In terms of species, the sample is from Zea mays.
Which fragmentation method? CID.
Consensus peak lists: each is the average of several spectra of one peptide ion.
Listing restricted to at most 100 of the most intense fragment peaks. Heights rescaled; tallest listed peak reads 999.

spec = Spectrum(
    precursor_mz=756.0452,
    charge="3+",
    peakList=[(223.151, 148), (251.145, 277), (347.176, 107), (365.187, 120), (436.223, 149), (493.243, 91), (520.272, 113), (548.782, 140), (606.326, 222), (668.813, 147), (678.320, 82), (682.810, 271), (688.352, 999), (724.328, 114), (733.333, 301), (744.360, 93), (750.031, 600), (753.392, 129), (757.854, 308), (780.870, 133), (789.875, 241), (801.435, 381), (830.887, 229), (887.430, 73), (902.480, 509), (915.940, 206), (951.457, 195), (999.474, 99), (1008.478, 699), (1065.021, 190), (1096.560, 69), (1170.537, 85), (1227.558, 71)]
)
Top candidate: HLNAGIFGTGSDGHTLPSEVTR
Probability correct: 0.99
Could also be: none found
Mods: none
Elemental formula: C97H152N30O33
Theoretical neutral mass: 2265.1138 Da
Intensity explained: 93%
Bonds covered: 13 of 21
Source protein: Phenylalanine/tyrosine ammonia-lyase (PAL1, Q8VXG7)
Protein positions: 123-144
Taxon: Zea mays
Stretches of unproven order: G8-T9, G10-D12, P17-R22
Peak labels:
  688.352 y6
  801.435 y7 +L
  902.480 y8 +T
  520.272 y9^2 +H
  1096.560 y10 +G
  548.782 y10^2
  678.320 y13^2 +GSD
  830.887 y16^2 +FGT
  887.430 y17^2 +I
  915.940 y18^2 +G
  951.457 y19^2 +A
  1008.478 y20^2 +N
  1065.021 y21^2 +L
  251.145 b2 +HL
  365.187 b3 +N
  436.223 b4 +A
  493.243 b5 +G
  606.326 b6 +I
  753.392 b7 +F
  1170.537 b12
  1227.558 b13 +G
  682.810 b14^2 +H
  733.333 b15^2 +T
  789.875 b16^2 +L
  999.474 y20-H2O^2
  347.176 b3-H2O
  724.328 b15-H2O^2
  780.870 b16-H2O^2
  223.151 a2
  750.031 p-H2O^3